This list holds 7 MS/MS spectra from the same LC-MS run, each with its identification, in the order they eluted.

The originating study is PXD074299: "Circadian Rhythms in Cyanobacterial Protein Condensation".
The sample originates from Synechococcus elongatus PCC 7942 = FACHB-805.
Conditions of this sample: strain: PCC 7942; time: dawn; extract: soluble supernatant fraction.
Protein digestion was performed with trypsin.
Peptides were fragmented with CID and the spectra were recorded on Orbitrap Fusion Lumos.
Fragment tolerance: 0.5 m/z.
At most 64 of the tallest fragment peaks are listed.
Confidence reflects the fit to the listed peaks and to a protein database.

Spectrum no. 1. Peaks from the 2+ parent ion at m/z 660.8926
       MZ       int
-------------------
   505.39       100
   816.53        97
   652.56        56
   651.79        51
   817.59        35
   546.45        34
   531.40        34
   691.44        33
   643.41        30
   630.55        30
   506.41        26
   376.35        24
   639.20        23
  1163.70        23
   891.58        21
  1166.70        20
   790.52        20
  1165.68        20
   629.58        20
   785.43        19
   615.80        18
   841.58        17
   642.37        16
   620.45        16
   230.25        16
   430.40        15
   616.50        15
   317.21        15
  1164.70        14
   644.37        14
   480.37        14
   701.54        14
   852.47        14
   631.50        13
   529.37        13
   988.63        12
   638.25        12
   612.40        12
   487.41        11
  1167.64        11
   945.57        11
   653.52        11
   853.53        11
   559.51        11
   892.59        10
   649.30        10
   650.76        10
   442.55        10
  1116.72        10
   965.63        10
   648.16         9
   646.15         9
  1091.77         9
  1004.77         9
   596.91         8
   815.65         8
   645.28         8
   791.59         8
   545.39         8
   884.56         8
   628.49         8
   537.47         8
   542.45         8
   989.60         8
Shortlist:
  [TMT6plex]-SLTVADEK[TMT6plex]: 99%
PTMs: a TMT 6/10/11-plex tag on the N-terminus and a TMT 6/10/11-plex tag on K8
Formula: C52[13C]8H103N11[15N]2O19
Explained intensity: 50%
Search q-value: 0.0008
Neutral mass: 1319.771 Da
Residues the ladder does not order: none
Ions assigned:
505.39: y2+
816.53: b6+
651.79: prec-H2O++
817.59: b6+ 13C
531.40: b3+
691.44: y4+
630.55: b4+
506.41: y2+ 13C
376.35: y1+
891.58: y6+
790.52: y5+
620.45: y3+
430.40: b2+
317.21: b1+
701.54: b5+
631.50: b4+ 13C
612.40: b4-H2O+
487.41: y2-H2O+
945.57: b7+
892.59: y6+ 13C
1004.77: y7+
791.59: y5+ 13C

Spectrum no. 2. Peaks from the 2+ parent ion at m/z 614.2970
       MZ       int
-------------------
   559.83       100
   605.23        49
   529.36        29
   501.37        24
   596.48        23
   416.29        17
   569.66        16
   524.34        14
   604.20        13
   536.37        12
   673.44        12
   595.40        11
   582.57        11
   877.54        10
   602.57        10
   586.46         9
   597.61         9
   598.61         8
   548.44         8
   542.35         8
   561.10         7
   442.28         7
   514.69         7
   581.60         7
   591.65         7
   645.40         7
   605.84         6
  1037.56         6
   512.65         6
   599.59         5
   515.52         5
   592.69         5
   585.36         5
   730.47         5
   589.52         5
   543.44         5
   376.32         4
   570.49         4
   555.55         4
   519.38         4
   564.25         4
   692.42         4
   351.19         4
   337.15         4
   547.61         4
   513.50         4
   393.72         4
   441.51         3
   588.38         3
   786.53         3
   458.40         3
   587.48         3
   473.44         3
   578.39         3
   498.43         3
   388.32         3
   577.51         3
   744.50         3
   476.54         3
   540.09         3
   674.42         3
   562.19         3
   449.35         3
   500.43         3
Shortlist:
  [TMT6plex]-ESIGNFC[Carbamidomethyl]TA: 90%
PTMs: a TMT 6/10/11-plex tag on the N-terminus and carbamidomethylation on C7
Formula: C49[13C]4H83N12[15N]O18S
Explained intensity: 13%
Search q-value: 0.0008
Neutral mass: 1226.579 Da
Residues the ladder does not order: E1-N5, T8-A9
Ions assigned:
605.23: prec-H2O++
877.54: b6+
1037.56: b7+
730.47: b5+
351.19: y3+

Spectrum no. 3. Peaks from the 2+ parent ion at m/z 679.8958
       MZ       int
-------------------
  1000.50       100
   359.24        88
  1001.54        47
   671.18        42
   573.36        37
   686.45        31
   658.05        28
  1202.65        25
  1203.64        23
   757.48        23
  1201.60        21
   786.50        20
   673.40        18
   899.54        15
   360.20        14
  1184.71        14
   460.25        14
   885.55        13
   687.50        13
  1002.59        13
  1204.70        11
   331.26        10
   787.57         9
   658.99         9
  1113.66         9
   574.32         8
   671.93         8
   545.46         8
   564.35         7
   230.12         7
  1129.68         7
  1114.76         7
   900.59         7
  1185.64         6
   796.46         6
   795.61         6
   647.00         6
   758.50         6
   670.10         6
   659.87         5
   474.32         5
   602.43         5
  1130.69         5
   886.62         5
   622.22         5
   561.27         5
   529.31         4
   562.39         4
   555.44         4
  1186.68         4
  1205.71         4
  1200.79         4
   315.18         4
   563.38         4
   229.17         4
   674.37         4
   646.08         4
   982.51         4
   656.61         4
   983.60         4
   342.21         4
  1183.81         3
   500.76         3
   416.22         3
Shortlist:
  [TMT6plex]-ETLIAQDLAR: 99%
PTMs: a TMT 6/10/11-plex tag on the N-terminus
Formula: C56[13C]4H104N15[15N]O19
Explained intensity: 68%
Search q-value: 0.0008
Neutral mass: 1357.777 Da
Residues the ladder does not order: D7-L8
Ions assigned:
1000.50: y9+
359.24: y3+ or b1+
1001.54: y9+ 13C
671.18: prec-H2O++
573.36: b3+
686.45: b4+
757.48: b5+
786.50: y7+
673.40: y6+
899.54: y8+
1184.71: b9+
460.25: b2+
885.55: b6+
687.50: b4+ 13C
331.26: a1+
787.57: y7+ 13C
1113.66: b8+
574.32: b3+ 13C
545.46: a3+
1114.76: b8+ 13C
900.59: y8+ 13C
1185.64: b9+ 13C
758.50: b5+ 13C
474.32: y4+
602.43: y5+
886.62: b6+ 13C
555.44: b3-H2O+
229.17: y2-NH3+
674.37: y6+ 13C
342.21: y3-NH3+

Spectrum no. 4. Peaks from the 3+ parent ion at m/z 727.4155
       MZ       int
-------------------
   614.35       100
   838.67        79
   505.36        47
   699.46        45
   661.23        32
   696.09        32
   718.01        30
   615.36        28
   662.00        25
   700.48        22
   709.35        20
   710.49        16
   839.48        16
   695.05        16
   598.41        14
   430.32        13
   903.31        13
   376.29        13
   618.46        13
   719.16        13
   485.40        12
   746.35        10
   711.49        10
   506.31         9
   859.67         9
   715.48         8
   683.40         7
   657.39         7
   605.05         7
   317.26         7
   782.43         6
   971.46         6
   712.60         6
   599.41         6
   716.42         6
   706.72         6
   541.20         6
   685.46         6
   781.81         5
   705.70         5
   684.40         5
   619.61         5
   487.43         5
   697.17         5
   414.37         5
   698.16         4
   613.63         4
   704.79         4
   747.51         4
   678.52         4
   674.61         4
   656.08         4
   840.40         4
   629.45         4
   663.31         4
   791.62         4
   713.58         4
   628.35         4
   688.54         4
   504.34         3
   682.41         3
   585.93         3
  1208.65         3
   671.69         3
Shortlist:
  [TMT6plex]-TVPTYSDSQILQIEK[TMT6plex]: 90%
PTMs: a TMT 6/10/11-plex tag on the N-terminus and a TMT 6/10/11-plex tag on K15
Formula: C92[13C]8H164N20[15N]2O31
Explained intensity: 35%
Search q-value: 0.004
Neutral mass: 2179.225 Da
Residues the ladder does not order: T1-V2, P3-T4, S6-Q9
Ions assigned:
838.67: b13++
505.36: y2+
661.23: b10++
718.01: b11++
430.32: b2+
903.31: b14++
376.29: y1+
618.46: y3+
746.35: y4+
506.31: y2+ 13C
859.67: y5+
619.61: y3+ 13C
747.51: y4+ 13C
791.62: b5+
628.35: b4+
1208.65: b9+

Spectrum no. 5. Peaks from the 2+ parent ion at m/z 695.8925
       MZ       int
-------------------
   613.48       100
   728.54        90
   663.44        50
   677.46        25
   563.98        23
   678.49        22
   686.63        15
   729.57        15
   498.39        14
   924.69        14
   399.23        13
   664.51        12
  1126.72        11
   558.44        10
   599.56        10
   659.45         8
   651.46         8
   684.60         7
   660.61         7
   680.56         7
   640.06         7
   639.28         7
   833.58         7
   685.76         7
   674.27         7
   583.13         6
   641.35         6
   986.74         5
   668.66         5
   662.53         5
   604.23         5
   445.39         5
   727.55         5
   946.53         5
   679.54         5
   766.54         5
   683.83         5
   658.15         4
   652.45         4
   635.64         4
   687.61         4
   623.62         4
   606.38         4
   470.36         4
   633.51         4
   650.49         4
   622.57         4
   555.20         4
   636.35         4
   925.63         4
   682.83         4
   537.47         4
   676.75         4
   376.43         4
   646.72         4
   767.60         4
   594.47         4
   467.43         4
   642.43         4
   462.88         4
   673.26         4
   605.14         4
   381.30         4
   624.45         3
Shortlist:
  [TMT6plex]-SQLGLPVSDVF: 98%
PTMs: a TMT 6/10/11-plex tag on the N-terminus
Formula: C61[13C]4H104N13[15N]O19
Explained intensity: 34%
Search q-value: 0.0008
Neutral mass: 1389.770 Da
Residues the ladder does not order: S1-Q2, G4-L5, P6-V7, S8-D9, V10-F11
Ions assigned:
728.54: b5+
663.44: y6+
729.57: b5+ 13C
924.69: b7+
664.51: y6+ 13C
1126.72: b9+
558.44: b3+
833.58: y8+
445.39: b2+
946.53: y9+
925.63: b7+ 13C
467.43: y4+

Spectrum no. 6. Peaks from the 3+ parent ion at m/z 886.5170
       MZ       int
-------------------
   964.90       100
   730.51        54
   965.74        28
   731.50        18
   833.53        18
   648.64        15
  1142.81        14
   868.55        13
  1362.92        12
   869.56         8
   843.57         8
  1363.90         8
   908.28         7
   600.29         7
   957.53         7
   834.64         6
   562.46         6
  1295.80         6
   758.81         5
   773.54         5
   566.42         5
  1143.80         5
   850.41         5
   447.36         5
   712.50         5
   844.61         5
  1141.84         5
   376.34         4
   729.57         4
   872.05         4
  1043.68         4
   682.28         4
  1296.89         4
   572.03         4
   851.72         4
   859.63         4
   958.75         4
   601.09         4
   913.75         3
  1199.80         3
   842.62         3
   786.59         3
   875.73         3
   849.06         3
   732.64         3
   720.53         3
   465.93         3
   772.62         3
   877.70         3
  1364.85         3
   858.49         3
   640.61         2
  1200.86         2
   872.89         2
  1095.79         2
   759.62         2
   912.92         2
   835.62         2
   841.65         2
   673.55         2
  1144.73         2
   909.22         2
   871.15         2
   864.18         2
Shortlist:
  [TMT6plex]-VEYVLPLVGYPLQNLPAN[Deamidated]AK[TMT6plex]: 95%
PTMs: a TMT 6/10/11-plex tag on the N-terminus, deamidation on N18 and a TMT 6/10/11-plex tag on K20
Formula: C120[13C]8H203N25[15N]2O33
Explained intensity: 65%
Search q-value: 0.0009
Neutral mass: 2656.529 Da
Residues the ladder does not order: V1-V4, P6-L7, P11-Q13, P16-A17
Ions assigned:
964.90: b15++
730.51: y5+
731.50: y5+ 13C
833.53: b5+
648.64: y10++
1142.81: b8+
1362.92: b10+
843.57: y6+
1363.90: b10+ 13C
957.53: y7+
834.64: b5+ 13C
562.46: y3+
1295.80: y10+
1143.80: b8+ 13C
447.36: y2+
712.50: y5-H2O+
844.61: y6+ 13C
1141.84: b19++
376.34: y1+
1043.68: b7+
1296.89: y10+ 13C
1199.80: b9+
720.53: b4+
1200.86: b9+ 13C

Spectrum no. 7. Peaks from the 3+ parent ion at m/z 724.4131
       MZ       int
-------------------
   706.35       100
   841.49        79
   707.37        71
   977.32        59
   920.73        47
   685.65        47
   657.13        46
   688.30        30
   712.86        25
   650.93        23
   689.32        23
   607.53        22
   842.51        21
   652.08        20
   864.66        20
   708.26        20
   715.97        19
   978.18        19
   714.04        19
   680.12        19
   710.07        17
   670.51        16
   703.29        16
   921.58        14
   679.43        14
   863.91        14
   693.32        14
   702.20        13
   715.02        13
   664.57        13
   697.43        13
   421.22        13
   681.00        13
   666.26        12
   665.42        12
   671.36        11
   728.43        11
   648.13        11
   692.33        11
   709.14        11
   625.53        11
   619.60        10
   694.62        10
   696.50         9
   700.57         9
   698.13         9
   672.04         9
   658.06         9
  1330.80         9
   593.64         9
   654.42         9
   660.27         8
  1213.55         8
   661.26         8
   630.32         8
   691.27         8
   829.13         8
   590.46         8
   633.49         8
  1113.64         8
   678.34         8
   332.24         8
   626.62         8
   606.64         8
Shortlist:
  [TMT6plex]-DVVNAIPYQAIQQGLLTV: 85%
PTMs: a TMT 6/10/11-plex tag on the N-terminus
Formula: C96[13C]4H164N23[15N]O29
Explained intensity: 23%
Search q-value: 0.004
Neutral mass: 2170.217 Da
Residues the ladder does not order: D1-A5, P7-A10, I11-Q12, Q13-G14, T17-V18
Ions assigned:
841.49: b6+
977.32: b16++
920.73: b15++
650.93: b10++
842.51: b6+ 13C
863.91: b14++
728.43: b5+
1330.80: y12+
630.32: y6+
332.24: y3+